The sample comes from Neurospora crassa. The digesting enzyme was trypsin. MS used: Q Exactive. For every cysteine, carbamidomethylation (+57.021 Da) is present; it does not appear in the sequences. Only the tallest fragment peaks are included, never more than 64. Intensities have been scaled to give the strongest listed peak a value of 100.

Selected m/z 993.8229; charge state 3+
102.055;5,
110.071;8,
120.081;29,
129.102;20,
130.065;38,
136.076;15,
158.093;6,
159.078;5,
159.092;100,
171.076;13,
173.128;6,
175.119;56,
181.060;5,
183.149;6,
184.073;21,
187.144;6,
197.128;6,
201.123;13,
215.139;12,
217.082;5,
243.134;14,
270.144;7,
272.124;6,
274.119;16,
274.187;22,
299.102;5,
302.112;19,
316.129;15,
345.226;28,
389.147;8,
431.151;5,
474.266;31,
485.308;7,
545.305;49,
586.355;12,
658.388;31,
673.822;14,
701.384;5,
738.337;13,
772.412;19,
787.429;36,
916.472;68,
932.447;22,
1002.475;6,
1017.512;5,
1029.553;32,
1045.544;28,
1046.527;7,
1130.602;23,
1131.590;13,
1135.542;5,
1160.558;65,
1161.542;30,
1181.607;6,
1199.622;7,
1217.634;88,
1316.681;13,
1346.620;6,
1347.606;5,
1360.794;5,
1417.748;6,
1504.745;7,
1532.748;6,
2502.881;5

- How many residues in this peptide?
  A total of 27 residues.

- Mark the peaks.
  y1 +R: 175.119
y2 +V: 274.187
y3 +A: 345.226
y4 +E: 474.266
y5 +A: 545.305
y6 +L: 658.388
y7 +E: 787.429
y8 +E: 916.472
y9 +L: 1029.553
y10 +T: 1130.602
y11 +S: 1217.634
y13 +TV: 1417.748
b5: 485.308
b6 +T: 586.355
b7 +D: 701.384
b8 +A: 772.412
b9 +C: 932.447
b10 +I: 1045.544
b11 +D: 1160.558
b12^2 +W: 673.822
b13^2 +E: 738.337
b21^2: 1161.542
y1-NH3: 158.093
y11-H2O: 1199.622
internal SI-CO: 173.128
internal IT-CO: 187.144
internal IT-H2O: 197.128
internal SI: 201.123
internal IT: 215.139
internal TD: 217.082
internal LE: 243.134
internal AEA: 272.124
internal CI: 274.119
internal DW: 302.112
internal WE: 316.129
internal CID: 389.147
immonium E: 102.055
immonium W: 159.092

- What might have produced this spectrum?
  1. KGVSITDACIDWESTVSTLEELAEAVR [0.99]

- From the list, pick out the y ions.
  y1, y2, y3, y4, y5, y6, y7, y8, y9, y10, y11 and y13.

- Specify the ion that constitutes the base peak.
  The peak at m/z 159.092 comes from immonium W, that is, the immonium ion of tryptophan.